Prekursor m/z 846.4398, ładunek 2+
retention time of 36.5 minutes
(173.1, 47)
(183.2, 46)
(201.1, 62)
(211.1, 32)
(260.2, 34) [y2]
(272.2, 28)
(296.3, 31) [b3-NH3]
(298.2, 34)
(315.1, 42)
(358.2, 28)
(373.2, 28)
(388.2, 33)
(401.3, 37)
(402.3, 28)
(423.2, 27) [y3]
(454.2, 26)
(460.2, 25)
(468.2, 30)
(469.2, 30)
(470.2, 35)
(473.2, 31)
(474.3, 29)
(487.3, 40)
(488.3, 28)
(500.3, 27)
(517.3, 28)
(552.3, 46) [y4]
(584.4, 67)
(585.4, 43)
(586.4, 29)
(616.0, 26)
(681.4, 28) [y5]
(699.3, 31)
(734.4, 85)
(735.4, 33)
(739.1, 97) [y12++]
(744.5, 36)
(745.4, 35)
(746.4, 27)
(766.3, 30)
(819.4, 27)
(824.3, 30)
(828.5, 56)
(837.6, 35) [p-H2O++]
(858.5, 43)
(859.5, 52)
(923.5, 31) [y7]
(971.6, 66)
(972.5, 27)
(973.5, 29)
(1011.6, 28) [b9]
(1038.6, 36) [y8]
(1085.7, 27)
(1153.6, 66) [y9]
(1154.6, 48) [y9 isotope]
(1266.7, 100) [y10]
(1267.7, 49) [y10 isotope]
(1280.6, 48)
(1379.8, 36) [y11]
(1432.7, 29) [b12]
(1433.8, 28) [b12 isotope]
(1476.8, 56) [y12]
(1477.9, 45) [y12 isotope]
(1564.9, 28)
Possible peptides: {"KSPIIDDEIEEYLK": "very high, 99%"}
Modifications: none | Formula: C76H122N16O27 | Theoretical neutral mass: 1690.8665 Da | Precursor mass error: -0.9 ppm | Intensity explained: 34% | Bonds covered: 10 of 13 | Precursor neutral mass: 1690.865 Da | Stretches of unproven order: K1-S2, E8-I9, L13-K14

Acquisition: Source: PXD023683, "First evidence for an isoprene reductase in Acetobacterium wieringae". Proteins were digested with trypsin. The measurements used Orbitrap Fusion Lumos as the mass spectrometer and HCD for fragmentation. Low-resolution MS/MS; allow 0.5 m/z on fragment masses.